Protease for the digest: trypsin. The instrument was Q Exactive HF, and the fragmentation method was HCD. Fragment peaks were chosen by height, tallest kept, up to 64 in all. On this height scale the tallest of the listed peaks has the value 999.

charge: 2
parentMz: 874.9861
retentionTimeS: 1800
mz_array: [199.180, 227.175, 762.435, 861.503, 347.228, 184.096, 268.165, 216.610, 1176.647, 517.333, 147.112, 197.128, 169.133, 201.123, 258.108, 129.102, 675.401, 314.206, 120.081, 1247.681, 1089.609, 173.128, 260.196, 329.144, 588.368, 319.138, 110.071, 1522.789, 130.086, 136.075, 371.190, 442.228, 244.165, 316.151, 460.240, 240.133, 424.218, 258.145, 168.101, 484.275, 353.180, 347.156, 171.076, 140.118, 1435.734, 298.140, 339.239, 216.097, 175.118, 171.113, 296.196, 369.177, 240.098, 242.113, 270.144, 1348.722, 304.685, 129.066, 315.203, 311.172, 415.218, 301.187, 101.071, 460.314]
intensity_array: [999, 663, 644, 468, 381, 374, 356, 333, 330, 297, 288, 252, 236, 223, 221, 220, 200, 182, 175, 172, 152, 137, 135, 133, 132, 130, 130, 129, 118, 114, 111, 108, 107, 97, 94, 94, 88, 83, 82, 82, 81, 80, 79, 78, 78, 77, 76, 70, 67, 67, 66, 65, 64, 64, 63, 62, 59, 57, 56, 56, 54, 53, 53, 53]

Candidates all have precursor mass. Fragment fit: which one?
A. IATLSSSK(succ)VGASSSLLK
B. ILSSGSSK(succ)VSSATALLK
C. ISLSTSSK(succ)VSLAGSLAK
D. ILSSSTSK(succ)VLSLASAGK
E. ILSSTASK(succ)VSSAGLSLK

E.

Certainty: 99%
Explained peaks: 147.112 y1; 260.196 y2; 347.228 y3; 460.314 y4; 517.333 y5; 588.368 y6; 675.401 y7; 762.435 y8; 861.503 y9; 1089.609 y10; 1176.647 y11; 1247.681 y12; 1348.722 y13; 1522.789 y15; 227.175 b2; 314.206 b3; 129.102 y1-18; 130.086 y1-17; 296.196 b3-18; 484.275 b5-18; 199.180 a2; 101.071 internal AG-28; 129.066 internal AG; 171.113 internal GL; 173.128 internal LS-28; 201.123 internal LS; 216.097 internal SAG; 240.133 internal GLS-18; 258.145 internal GLS; 298.140 internal SK(succ)-18; 316.151 internal SK(succ); 347.156 internal SSTA; 415.218 internal SK(succ)V